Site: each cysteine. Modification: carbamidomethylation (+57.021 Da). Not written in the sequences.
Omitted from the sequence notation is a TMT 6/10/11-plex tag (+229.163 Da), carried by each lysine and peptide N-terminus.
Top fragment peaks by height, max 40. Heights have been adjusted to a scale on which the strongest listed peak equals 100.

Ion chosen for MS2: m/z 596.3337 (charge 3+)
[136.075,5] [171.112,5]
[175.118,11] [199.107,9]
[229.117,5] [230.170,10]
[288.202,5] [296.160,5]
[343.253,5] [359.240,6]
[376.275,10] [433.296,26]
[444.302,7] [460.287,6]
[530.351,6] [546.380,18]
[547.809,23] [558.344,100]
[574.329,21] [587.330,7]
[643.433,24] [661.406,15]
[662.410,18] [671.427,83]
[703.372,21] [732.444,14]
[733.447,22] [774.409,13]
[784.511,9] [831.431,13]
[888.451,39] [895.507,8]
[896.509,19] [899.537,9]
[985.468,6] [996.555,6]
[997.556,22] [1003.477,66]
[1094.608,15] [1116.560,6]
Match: LTNILDGGAENTALR (0.99)
Calculated mass: 1785.9788 Da
Mass error: +0.3 ppm
Matched intensity: 66%
Cleavages seen: 14 of 14
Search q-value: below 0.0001
Protein: Acyl-coenzyme A oxidase (ACOX2, A0ABI7YSE2)
Location: 36-50
Observed mass: 1785.979 Da
Fragment matches:
[136.075,5](unassigned) [171.112,5](unassigned)
[175.118,11](y1) [199.107,9](unassigned)
[229.117,5](int LD) [230.170,10](tag ion)
[288.202,5](y2) [296.160,5](unassigned)
[343.253,5](b1) [359.240,6](y3)
[376.275,10](unassigned) [433.296,26](unassigned)
[444.302,7](b2) [460.287,6](y4)
[530.351,6](a3) [546.380,18](unassigned)
[547.809,23](unassigned) [558.344,100](b3)
[574.329,21](y5) [587.330,7](unassigned)
[643.433,24](a4) [661.406,15](unassigned)
[662.410,18](unassigned) [671.427,83](b4)
[703.372,21](y6) [732.444,14](unassigned)
[733.447,22](unassigned) [774.409,13](y7)
[784.511,9](b5) [831.431,13](y8)
[888.451,39](y9) [895.507,8](unassigned)
[896.509,19](unassigned) [899.537,9](b6)
[985.468,6](y10-H2O) [996.555,6](b8-NH3)
[997.556,22](unassigned) [1003.477,66](y10)
[1094.608,15](unassigned) [1116.560,6](y11)

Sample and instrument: The specimen is from Felis catus. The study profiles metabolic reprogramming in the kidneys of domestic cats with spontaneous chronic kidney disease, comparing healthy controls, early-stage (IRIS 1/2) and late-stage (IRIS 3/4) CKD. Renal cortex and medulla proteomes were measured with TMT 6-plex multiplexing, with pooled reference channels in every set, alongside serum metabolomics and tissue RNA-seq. The proteins had been digested by trypsin. Data acquired on Orbitrap Fusion Lumos.